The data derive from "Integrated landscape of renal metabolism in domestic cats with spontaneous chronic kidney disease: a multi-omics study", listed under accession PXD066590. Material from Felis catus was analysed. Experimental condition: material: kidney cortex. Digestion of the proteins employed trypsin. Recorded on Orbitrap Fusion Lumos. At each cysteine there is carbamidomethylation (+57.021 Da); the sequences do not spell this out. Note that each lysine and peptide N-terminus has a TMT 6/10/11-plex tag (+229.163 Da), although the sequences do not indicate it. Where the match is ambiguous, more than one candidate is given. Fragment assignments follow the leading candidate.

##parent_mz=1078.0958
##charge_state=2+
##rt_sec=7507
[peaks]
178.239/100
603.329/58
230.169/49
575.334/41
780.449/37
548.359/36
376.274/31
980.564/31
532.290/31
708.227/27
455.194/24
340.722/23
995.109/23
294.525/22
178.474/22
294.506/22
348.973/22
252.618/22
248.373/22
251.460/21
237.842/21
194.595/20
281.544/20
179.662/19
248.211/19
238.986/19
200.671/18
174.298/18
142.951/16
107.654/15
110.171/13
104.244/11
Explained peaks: 376.27 (y1) | 548.36 (y3) | 780.45 (y5) | 980.56 (y7) | 532.29 (b4) | 603.33 (b5) | 575.33 (a5) | 230.17 (cleaved tag)
Best hit: STGGAPTFNITVTMTAK (0.90)
Mods: only the fixed ones
Theoretical neutral mass: 2154.1760 Da
Mass error: +0.5 ppm
Source protein: Profilin (PFN1, A0ABI7ZTY4)
Protein's organism: Felis catus
Precursor neutral mass: 2154.177 Da
Order not shown by the fragments: S1-G4, P6-I10, T11-V12, T13-M14, T15-A16